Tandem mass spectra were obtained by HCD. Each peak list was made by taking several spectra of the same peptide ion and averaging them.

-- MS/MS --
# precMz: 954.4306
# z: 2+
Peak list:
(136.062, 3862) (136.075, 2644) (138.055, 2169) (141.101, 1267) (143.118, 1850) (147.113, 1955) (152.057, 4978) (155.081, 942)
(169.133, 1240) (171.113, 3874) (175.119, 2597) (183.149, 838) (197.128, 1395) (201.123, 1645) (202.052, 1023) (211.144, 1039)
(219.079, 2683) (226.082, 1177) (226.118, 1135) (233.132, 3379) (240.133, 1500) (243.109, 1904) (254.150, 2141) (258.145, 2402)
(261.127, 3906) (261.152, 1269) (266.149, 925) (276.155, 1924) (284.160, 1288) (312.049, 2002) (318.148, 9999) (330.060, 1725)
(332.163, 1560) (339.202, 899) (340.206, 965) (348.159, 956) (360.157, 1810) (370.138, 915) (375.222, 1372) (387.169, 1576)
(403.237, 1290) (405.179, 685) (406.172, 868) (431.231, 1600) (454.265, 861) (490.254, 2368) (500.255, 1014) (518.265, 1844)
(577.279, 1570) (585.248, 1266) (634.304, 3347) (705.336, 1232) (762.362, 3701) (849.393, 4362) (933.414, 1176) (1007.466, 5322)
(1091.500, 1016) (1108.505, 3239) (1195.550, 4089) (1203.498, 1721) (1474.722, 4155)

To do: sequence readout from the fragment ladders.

Precursor m/z = 954.4306, charge = 2+, neutral mass = 1906.847 Da.

The y-ion series, read from the C-terminus, with a start of 19.018 (water plus a proton):
y1 147.113: +128.095 = K
y2 276.155: +129.042 = E
y3 375.222: +99.067 = V
y4 490.254: +115.032 = D
y5 577.279: +87.025 = S
y6 634.304: +57.025 = G
y7 705.336: +71.032 = A
y8 762.362: +57.026 = G
y9 849.393: +87.031 = S
y11 1007.466: +158.073 = a gap, perhaps A + S, or G + T
y12 1108.505: +101.039 = T
y13 1195.550: +87.045 = S
End of the y ladder to MH+: 712.30 = an unresolved gap

b series | from N-terminus | start H+ (1.007):
b2 171.113: +170.106 = a gap, perhaps A + V, or G + L/I
b3 318.148: +147.035 = M(+15.99)
b4 431.231: +113.083 = L/I
b5 518.265: +87.034 = S

The complement of y 1195.550 lies 195.05 from b 518.265: Y(+31.99)

From these steps alone: (170.106 Da)M(+15.99)LSY(+31.99)ST(158.073 Da)SGAGSDVEK. L stands for leucine or isoleucine, which have the same mass.

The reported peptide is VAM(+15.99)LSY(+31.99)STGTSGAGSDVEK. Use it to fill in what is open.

170.106: VA, 170.106 by calculation
158.073: GT, 158.069 by calculation
The peptide's calculated mass is 1906.847 Da.

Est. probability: 0.99
Peaks accounted for: 318.148 -> b3, 1007.466 -> y11, 849.393 -> y9, 1195.550 -> y13, 261.127 -> internal M(+15.99)L, 171.113 -> b2, 762.362 -> y8, 233.132 -> internal M(+15.99)L-CO, 634.304 -> y6, 1108.505 -> y12, 219.079 -> internal AM(+15.99), 136.075 -> imm Y, 258.145 -> y2-H2O, 490.254 -> y4, 254.150 -> b3-CH4SO, 147.113 -> y1, 276.155 -> y2, 143.118 -> a2, 518.265 -> b5, 201.123 -> internal LS, 431.231 -> b4, 577.279 -> y5, 332.163 -> internal AM(+15.99)L, 375.222 -> y3, 403.237 -> a4, 705.336 -> y7, 933.414 -> y10-NH3, 1091.500 -> y12-NH3, 500.255 -> b5-H2O, 348.159 -> internal M(+15.99)LS, 454.265 -> b5-CH4SO